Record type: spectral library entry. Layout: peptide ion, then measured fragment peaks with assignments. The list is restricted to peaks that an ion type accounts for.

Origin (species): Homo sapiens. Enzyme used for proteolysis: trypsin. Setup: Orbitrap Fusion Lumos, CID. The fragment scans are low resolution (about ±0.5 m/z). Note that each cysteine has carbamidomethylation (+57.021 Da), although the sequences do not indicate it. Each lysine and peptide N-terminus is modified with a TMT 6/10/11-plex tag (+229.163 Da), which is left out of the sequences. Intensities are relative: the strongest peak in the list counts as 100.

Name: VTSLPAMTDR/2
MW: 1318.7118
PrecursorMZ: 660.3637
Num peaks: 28
273.18 2 y2-NH3
301.29 17 a1
329.28 29 b1
374.21 6 y3-NH3
430.32 11 b2
489.39 3 a3
499.34 3 b3-H2O
505.26 5 y4-NH3
517.35 23 b3
522.29 3 y4
593.41 2 y5
602.47 13 a4
612.44 16 b4-H2O
630.48 71 b4
651.46 42 prec-H2O++
673.40 5 y6-NH3
690.39 44 y6
727.52 3 b5
798.58 28 b6
803.48 12 y7
890.52 24 y8
901.61 3 a7
929.62 20 b7
973.60 2 y9-H2O
991.59 100 y9
1030.63 9 b8
1127.76 4 b9-H2O
1145.75 81 b9
Est. probability: 99%

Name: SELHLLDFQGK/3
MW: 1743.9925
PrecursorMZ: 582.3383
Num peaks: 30
348.74 38 b4++
376.28 11 y1
405.30 45 b5++
433.36 49 y2
434.27 2 y2 13C
446.29 6 b2
461.87 24 b6++
519.42 100 b7++
525.40 5 y7++
544.46 4 y3-NH3
559.36 11 b3
561.40 28 y3
562.48 1 y3 13C
576.53 12 prec-H2O+++
592.86 13 b8++
647.99 3 b9-H2O++
650.45 6 y9++
657.00 49 b9++
685.44 7 b10++
696.49 15 b4
708.52 24 y4
709.40 2 y4 13C
806.49 3 y5-NH3
809.59 5 b5
823.50 29 y5
824.56 3 y5 13C
936.66 13 y6
937.67 1 y6 13C
1037.64 2 b7
1049.72 2 y7
Est. probability: 99%

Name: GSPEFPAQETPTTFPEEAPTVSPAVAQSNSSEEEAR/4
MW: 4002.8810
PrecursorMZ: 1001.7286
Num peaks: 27
504.38 3 y4
600.37 5 b4
637.67 14 b10++
720.41 5 y6
747.46 22 b5
748.49 8 b5 13C
807.44 4 y7
915.60 5 b7
921.50 8 y8
922.44 4 y8 13C
930.37 14 y18++
1008.51 4 y9
1043.71 3 b8
1136.50 5 y10
1137.60 3 y10 13C
1143.48 100 y22++
1207.69 8 y11
1208.68 5 y11 13C
1213.48 10 b21-H2O++
1217.05 18 y23++
1273.73 24 b10
1274.77 18 b10 13C
1366.62 33 y26++
1561.86 3 y15
1562.82 3 y15 13C
1719.93 5 b14
1720.90 5 b14 13C
Est. probability: 99%

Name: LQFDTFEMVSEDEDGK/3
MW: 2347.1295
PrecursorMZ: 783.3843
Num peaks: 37
376.30 9 y1
433.33 40 y2
461.23 8 y6++
504.79 7 y7++
530.43 6 y3-H2O
548.38 36 y3
555.91 30 b7++
618.44 5 b3
619.87 4 y9++
621.39 44 b8++
659.45 6 y4-H2O
662.07 3 b9-H2O++
670.97 100 b9++
677.45 15 y4
684.53 52 y10++
705.46 16 a4 or b10-H2O++
714.48 24 b10++
770.04 9 b11-H2O++
774.53 16 y5-H2O
792.47 29 y5
834.54 6 b5
836.50 5 b12++
900.92 11 b13++
903.55 6 y6-H2O
921.52 16 y6
949.49 4 b14-H2O++
958.59 4 b14++
981.66 10 b6
987.02 7 b15++
990.57 15 y7-H2O
1008.53 32 y7
1110.67 30 b7
1111.55 4 b7 13C
1241.72 23 b8
1340.79 52 b9
1341.86 6 b9 13C
1427.79 4 b10
Est. probability: 99%

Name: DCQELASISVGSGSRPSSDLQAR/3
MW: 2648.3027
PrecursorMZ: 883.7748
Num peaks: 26
345.26 4 b1
487.36 29 y4
488.33 8 y4 13C
505.34 3 b2
633.40 3 b3
689.55 2 y6
752.64 2 y15++
762.39 14 b4
763.43 4 b4 13C
873.49 10 y8
944.96 12 y19++
946.54 8 b6
947.48 4 b6 13C
1033.72 10 b7
1034.62 2 b7 13C
1073.42 9 y21++ or b19-H2O++
1082.51 100 b19++
1128.66 3 b8-H2O
1146.61 3 b8
1147.72 2 b8 13C
1233.74 3 b9
1234.65 2 b9 13C
1238.49 18 b22++
1300.69 4 y13-NH3
1486.80 3 y15-NH3
1487.85 2 y15-NH3 13C
Est. probability: 99%